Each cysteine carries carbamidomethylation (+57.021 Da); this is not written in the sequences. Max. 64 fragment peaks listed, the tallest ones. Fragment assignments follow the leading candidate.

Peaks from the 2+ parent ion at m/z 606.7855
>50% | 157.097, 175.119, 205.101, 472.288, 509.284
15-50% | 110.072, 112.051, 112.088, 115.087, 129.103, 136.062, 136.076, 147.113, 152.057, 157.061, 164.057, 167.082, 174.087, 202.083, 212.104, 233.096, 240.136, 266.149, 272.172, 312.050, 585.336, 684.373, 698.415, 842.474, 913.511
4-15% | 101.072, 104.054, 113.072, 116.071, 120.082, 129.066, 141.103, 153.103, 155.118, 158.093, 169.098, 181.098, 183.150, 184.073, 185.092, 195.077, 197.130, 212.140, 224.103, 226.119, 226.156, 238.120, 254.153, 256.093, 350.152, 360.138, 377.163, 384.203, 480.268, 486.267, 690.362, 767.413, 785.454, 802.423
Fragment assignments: 175.119 (y1) | 202.083 (b2) | 158.093 (y1-NH3) | 486.267 (y4-H3PO4) | 585.336 (y5-H3PO4) | 698.415 (y6-H3PO4) | 785.454 (y7-H3PO4) | 842.474 (y8-H3PO4) | 913.511 (y9-H3PO4) | 184.073 (b2-H2O) | 256.093 (b3-NH3) | 174.087 (a2) | 112.088 (immonium R-NH3)
Peptide: NSAGSIVS(ph)IER
Conf.: 99%
Alternative assignments: -
Chemical formula: C46H82N15O21P
Monoisotopic mass: 1211.5547 Da
Matched intensity: 23%
Cleavages seen: 2 of 10
Protein: Nucleoporin NUP188 (NCU00199, Q7RXM6)
Position in protein: 459-469

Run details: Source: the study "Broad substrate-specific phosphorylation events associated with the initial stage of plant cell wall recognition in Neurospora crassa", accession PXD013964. Source species: Neurospora crassa. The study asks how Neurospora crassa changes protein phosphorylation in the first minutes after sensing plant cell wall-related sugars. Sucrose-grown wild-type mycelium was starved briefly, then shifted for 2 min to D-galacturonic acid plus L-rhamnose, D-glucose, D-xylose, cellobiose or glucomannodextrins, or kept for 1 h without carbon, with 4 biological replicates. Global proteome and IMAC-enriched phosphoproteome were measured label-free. Sample details: strain: FGSC 2489; genotype: wild type; medium: Vogel's salts, pre-grown on 2% sucrose; treatment: cellobiose; dose: 0.5%; time: 2 minute; extract: IMAC phosphopeptide enrichment. Peptides were generated by digestion with trypsin. The spectra were recorded on Q Exactive.